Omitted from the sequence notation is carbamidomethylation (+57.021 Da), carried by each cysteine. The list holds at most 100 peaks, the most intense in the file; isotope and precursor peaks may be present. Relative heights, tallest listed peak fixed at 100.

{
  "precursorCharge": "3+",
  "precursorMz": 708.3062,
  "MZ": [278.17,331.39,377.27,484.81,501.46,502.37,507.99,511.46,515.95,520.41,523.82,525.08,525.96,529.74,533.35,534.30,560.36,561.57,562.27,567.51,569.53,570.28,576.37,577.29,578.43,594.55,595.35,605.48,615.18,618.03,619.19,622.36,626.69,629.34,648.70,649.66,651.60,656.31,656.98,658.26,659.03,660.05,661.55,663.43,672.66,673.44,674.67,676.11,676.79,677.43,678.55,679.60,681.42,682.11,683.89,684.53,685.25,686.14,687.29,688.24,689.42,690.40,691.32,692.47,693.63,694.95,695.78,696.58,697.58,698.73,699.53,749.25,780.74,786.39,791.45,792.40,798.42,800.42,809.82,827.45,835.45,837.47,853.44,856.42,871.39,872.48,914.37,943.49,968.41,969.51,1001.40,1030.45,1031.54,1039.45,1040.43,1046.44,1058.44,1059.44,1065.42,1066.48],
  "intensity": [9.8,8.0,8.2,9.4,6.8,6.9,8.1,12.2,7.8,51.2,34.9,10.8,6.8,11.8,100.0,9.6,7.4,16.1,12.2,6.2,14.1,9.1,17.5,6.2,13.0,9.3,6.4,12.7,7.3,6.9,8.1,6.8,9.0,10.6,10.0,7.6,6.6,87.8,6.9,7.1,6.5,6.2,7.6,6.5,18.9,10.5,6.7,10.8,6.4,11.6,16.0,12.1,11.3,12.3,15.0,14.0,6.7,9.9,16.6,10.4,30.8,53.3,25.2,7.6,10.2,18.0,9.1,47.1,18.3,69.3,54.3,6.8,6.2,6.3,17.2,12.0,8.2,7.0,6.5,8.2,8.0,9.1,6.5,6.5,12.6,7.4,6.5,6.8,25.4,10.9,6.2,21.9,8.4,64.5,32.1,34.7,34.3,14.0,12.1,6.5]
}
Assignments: 871.39 is y7+, 968.41 is y8+, 484.81 is y8++, 1065.42 is y9+, 533.35 is y9++, 605.48 is y11++, 648.70 is y12++, 827.45 is b8+, 914.37 is b9+, 1001.40 is b10+, 501.46 is b10++, 1058.44 is b11+, 529.74 is b11++, 578.43 is b12++, 626.69 is b13++, 800.42 is b16++, 872.48 is y7+ isotope, 969.51 is y8+ isotope, 1059.44 is b11+ isotope, 1066.48 is y9+ isotope
Best candidate: LAGHTDTMSSGPPPYSSM[+15.9949]DR
P(correct): 90%
Close rivals: none in contention
Elemental formula: C87H135N25O33S2
Mass error: -6.0 ppm
Explained intensity: 21%
Bonds covered: 7 of 19
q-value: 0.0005
Residues the ladder does not order: L1-M8, P14-S16, S17-R20

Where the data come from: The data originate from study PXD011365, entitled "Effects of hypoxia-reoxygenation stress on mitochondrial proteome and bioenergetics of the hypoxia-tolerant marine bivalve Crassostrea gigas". Sample source (organism): Magallana gigas. The sample: material: gill mitochondria; extract: phosphoprotein-enriched mitochondrial proteins. The proteins had been digested by trypsin. Fragment tolerance: 0.5 m/z.